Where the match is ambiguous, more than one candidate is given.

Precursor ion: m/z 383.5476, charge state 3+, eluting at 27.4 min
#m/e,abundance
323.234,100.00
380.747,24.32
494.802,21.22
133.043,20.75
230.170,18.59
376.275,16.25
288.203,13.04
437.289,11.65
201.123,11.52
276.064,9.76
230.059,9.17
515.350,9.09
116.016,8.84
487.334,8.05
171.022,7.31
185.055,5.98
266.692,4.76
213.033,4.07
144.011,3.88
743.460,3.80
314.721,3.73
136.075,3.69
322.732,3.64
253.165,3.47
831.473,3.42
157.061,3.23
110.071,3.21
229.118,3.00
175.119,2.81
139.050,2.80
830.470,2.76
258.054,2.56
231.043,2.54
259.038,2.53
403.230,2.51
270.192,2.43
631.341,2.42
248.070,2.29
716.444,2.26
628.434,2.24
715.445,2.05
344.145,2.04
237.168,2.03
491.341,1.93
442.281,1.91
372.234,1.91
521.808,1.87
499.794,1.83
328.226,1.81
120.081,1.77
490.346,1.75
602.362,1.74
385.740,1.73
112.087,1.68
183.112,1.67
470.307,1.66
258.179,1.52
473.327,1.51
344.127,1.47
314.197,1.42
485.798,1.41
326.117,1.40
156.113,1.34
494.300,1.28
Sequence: C(+57.02)DIDIRK(+229.16) (confidence 0.99)
PTMs: carbamidomethylation on C1 and a TMT 6/10/11-plex tag on K7 | Chemical formula: C45[13C]4H86N13[15N]O15S | Error: -1.1 ppm | Cleavages seen: 6 of 6 | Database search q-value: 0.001 | Measured neutral mass: 1147.621 Da | Residues whose order the peaks leave open: none
Peak annotations:
112.087 imm R-NH3
133.043 a1
201.123 internal DI-CO
229.118 internal DI
230.170 tag ion
248.070 a2
258.054 b2-H2O
258.179 y2-NH3^2
266.692 y2^2
270.192 internal IR
276.064 b2
314.721 y3-NH3^2
323.234 y3^2
344.145 internal DID
372.234 y4-NH3^2
376.275 y1
380.747 y4^2
437.289 y5^2
485.798 y6-H2O^2
494.802 y6^2
515.350 y2-NH3
628.434 y3-NH3
743.460 y4-NH3

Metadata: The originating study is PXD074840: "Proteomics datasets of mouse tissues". The sample originates from Mus musculus. The enzyme used for digestion was trypsin. Run on Orbitrap Exploris 240, fragmented with HCD.